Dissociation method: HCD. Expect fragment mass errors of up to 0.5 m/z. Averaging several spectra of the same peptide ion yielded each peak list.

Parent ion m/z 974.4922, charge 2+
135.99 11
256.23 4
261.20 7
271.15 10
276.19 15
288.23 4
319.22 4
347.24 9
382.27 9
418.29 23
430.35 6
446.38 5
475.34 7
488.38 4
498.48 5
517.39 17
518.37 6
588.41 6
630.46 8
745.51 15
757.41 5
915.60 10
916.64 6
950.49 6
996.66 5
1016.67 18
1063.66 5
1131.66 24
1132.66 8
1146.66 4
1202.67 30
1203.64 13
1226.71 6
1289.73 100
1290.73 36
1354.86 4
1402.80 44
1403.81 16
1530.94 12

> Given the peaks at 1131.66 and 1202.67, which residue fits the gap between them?
Observed difference: 71.01. Matching residue: alanine (A). Residue mass: 71.04.

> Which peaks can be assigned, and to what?
y4 = 517.39 | y5 +L = 630.46 | y9 = 1016.67 | y10 +D = 1131.66 | y11 +A = 1202.67 | y12 +S = 1289.73 | y13 +I = 1402.80 | b4 = 271.15 | b10-NH3 = 915.60 | y3 or b5 = 418.29 | y14 or b16 = 1530.94 | b10-NH3 isotope = 916.64 | y10 isotope = 1132.66 | y11 isotope = 1203.64 | y12 isotope = 1290.73 | y13 isotope = 1403.81

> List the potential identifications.
AAAGFQISADDLASLVENR [99%]

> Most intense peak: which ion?
The peak at m/z 1289.73 is y12: the last 12 residues (SADDLASLVENR), charge 1+.